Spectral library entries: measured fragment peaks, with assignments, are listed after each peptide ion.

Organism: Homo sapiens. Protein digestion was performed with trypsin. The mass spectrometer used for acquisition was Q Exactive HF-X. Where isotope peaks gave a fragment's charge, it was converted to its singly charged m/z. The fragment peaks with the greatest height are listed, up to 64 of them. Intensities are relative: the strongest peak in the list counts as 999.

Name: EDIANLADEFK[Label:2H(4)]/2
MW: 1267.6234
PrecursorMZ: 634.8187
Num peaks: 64
200.140 40
201.124 71 int DI-CO
210.044 46
217.081 107 a2
227.067 203 b2-H2O
229.118 35 int DI
245.077 518 b2
246.124 36
294.145 48
297.201 27
298.206 225 y2
299.172 116 int IAN
300.158 25
300.345 30
312.155 259
316.114 75 int ADE
325.186 28
340.151 281 b3-H2O
358.160 134 b3
383.187 26
405.193 26
409.239 97 y3-H2O
411.188 67 b4-H2O
414.204 30
427.248 96 y3
429.197 49 b4
433.237 28
451.248 120
461.231 32
467.245 50
469.259 309
479.244 257
485.254 73
487.269 188
497.254 999
507.238 170
515.264 786
525.249 764 y4-NH3
533.275 205
542.277 174 y4
543.260 982
553.242 139
561.271 433
571.254 263
589.264 278
597.252 22
607.278 48
612.307 33
613.314 425 y5
638.316 50 b6-H2O
725.395 32
726.400 329 y6
758.402 21
822.415 24
823.418 124 y7-NH3
839.428 40
840.442 557 y7
851.414 21
894.447 85 y8-NH3
910.465 55
911.476 690 y8
922.446 32
1024.554 126 y9
1139.572 20 y10
Estimated probability: 99%